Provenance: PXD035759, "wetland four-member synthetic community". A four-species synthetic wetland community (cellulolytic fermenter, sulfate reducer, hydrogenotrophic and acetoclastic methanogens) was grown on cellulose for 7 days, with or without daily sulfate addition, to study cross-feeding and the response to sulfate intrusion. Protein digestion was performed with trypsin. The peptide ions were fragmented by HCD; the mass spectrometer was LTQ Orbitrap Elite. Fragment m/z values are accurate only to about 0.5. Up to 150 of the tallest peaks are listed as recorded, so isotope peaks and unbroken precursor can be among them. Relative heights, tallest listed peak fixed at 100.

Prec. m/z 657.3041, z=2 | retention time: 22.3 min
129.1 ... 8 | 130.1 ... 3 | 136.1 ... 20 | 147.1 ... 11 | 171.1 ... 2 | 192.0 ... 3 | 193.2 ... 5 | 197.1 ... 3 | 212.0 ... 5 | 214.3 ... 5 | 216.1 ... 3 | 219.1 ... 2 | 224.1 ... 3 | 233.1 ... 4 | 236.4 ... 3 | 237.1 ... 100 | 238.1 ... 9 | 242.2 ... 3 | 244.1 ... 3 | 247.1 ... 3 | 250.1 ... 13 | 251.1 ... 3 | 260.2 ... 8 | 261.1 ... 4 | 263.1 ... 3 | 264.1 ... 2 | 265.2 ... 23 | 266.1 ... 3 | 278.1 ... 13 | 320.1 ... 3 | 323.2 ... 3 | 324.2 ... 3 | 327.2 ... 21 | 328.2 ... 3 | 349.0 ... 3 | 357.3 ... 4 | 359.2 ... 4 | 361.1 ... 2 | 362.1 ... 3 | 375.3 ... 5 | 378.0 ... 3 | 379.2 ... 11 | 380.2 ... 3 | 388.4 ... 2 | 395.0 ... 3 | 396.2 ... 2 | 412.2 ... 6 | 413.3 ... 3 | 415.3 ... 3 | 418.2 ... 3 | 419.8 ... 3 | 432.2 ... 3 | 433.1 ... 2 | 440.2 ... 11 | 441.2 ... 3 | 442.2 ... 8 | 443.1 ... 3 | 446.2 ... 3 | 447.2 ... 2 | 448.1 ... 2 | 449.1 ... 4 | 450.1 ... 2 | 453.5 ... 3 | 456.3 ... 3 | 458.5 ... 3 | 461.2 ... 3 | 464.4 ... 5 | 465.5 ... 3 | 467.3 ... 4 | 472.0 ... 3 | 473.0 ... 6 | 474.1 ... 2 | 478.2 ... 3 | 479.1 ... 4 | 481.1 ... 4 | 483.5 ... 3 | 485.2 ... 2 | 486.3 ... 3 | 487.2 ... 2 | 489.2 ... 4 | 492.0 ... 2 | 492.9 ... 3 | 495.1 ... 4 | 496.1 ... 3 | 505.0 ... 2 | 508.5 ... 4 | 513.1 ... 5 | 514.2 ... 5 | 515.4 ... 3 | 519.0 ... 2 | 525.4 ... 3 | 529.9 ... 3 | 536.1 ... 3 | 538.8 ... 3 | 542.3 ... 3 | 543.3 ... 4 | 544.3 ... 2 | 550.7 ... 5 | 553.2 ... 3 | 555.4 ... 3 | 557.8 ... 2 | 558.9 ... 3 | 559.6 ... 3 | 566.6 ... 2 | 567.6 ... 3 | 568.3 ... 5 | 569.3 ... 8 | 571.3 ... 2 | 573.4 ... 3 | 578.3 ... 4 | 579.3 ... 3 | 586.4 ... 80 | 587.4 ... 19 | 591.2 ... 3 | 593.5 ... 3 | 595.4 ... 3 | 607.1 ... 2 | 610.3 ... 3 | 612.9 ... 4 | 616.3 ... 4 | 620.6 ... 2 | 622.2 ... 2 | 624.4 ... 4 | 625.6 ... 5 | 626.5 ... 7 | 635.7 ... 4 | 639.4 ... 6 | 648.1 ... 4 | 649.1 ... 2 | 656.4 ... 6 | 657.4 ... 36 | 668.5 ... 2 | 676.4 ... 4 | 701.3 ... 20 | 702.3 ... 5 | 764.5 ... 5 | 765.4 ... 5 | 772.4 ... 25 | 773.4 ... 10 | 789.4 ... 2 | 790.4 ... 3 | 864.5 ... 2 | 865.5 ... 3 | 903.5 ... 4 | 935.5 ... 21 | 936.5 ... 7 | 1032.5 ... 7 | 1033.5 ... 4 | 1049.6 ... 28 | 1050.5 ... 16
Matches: {"TYNYADPNDIK": "almost certain"}
Modified residues: none; Elemental formula: C58H84N14O21; Calculated mass: 1312.5935 Da; Precursor error: +0.1 ppm; Protein's organism: Ruminiclostridium cellulolyticum
Annotation: 136.1 = imm. Y, 147.1 = y1, 237.1 = a2, 260.2 = y2, 265.2 = b2, 357.3 = y3-H2O, 375.3 = y3, 379.2 = b3, 380.2 = b3 iso1, 542.3 = b4, 569.3 = y5-NH3, 586.4 = y5, 587.4 = y5 iso1, 701.3 = y6, 702.3 = y6 iso1, 772.4 = y7, 773.4 = y7 iso1, 935.5 = y8, 936.5 = y8 iso1, 1049.6 = y9, 1050.5 = y9 iso1